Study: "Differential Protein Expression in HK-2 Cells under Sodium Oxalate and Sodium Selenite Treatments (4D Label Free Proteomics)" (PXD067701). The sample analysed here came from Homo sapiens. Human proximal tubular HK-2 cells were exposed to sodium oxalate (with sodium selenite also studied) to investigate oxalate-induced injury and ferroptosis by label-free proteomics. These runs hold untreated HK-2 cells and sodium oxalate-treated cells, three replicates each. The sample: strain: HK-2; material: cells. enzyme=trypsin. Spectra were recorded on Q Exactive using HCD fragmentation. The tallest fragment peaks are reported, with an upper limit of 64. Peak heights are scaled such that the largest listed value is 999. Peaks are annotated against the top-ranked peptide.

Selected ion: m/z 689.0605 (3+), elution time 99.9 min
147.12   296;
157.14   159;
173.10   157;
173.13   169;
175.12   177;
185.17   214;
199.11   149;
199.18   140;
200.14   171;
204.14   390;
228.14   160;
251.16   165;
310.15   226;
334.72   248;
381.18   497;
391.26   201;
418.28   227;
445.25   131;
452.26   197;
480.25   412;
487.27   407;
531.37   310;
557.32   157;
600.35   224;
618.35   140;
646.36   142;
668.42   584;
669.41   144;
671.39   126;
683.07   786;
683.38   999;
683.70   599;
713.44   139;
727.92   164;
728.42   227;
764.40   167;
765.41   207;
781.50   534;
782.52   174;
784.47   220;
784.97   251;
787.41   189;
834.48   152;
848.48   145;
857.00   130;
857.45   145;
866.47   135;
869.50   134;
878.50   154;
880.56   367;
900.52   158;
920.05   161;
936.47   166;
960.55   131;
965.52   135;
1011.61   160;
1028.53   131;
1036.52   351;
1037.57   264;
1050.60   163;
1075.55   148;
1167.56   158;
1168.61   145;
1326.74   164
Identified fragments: precursor-NH3^3 = 683.38, y6 = 668.42, y7 = 781.50, b4-H2O = 381.18, b5-H2O = 480.25, y2 = 204.14, y8 = 880.56, b10-H2O = 1036.52, y5 = 531.37, y1 = 147.12, y14^2+i = 784.97, y6^2 = 334.72, y4 = 418.28, y13^2+i = 728.42, b3-H2O = 310.15, y14^2 = 784.47, y7^2 = 391.26, y13^2 = 727.92, y12 = 1326.74, y17^2 = 920.05, y9 = 1011.61, b11-H2O = 1167.56, a2 = 199.11, b9-H2O = 965.52, b16-NH3^2 = 866.47, y16^2 = 869.50
Match: EPTAVLKDEAMVLHLTLGK, highly likely
Formula: C92H157N23O28S
Mass error: +14.9 ppm
Explained intensity: 51%
Taxon: Homo sapiens
Stretches of unproven order: E1-P2, A4-V5, D8-A10, T16-L17